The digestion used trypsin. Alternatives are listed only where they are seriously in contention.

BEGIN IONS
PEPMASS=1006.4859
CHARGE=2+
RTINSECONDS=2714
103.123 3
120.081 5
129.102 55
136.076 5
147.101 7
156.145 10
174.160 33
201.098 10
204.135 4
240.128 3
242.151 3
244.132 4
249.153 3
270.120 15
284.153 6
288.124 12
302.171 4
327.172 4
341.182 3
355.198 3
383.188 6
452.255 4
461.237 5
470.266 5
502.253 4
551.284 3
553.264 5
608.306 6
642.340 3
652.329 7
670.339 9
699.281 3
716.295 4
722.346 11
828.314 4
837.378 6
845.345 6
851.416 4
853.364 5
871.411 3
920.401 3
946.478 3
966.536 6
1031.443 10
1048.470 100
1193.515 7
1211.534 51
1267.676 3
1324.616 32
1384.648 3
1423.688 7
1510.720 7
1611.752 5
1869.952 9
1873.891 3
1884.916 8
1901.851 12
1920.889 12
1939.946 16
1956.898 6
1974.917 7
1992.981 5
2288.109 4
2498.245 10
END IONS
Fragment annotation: 120.081 -> immonium F, 129.102 -> y1-H2O, 136.076 -> immonium Y, 204.135 -> y2, 302.171 -> int. SIT, 383.188 -> b4-H2O, 461.237 -> y4, 502.253 -> b5, 608.306 -> y5, 670.339 -> b7-H2O, 722.346 -> y6, 837.378 -> y7, 946.478 -> b9-H2O, 1031.443 -> y9-NH3, 1048.470 -> y9, 1193.515 -> y10-H2O, 1211.534 -> y10, 1324.616 -> y11, 1423.688 -> y12, 1510.720 -> y13, 1611.752 -> y14
Peptide matches:
1) AESITSVLYPNDNFQEGK [very high, 99%]
Mods: none | Elemental formula: C88H134N22O32 | Calculated monoisotopic mass: 2010.9535 Da | Explained intensity: 55% | Backbone bonds with an ion: 11 of 17